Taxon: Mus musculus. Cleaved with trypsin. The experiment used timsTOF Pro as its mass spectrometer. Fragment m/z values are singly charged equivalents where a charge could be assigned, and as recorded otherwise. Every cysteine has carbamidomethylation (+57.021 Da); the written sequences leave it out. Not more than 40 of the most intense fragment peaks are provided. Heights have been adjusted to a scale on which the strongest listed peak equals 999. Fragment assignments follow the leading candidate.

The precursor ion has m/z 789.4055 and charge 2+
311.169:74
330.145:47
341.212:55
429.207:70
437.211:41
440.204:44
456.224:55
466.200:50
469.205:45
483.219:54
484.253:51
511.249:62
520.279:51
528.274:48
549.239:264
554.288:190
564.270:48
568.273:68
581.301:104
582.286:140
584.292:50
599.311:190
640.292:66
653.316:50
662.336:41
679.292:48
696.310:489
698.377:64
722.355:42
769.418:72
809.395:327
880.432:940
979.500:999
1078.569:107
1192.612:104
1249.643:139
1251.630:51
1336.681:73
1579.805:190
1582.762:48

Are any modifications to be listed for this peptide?
No, nothing to report.

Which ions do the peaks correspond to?
549.24  y4+
696.31  y5+ +F
809.40  y6+ +L
880.43  y7+ +A
979.50  y8+ +V
1078.57  y9+ +V
1192.61  y10+ +N
1249.64  y11+ +G
599.31  b7+
698.38  b8+ +V
769.42  b9+ +A
311.17  b4-H2O+
483.22  b6-NH3+
581.30  b7-H2O+
582.29  b7-NH3+

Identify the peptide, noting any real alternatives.
GLASGNVVALFMENR (secure)

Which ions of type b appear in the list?
b7, b8 and b9.

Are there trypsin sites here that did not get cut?
Zero.

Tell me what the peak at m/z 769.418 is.
You are looking at b9+ at m/z 769.418, which corresponds to the first 9 residues (GLASGNVVA), charge 1+.

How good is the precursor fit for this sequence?
The mass error is -4.3 ppm, as the calculated m/z is 789.4089.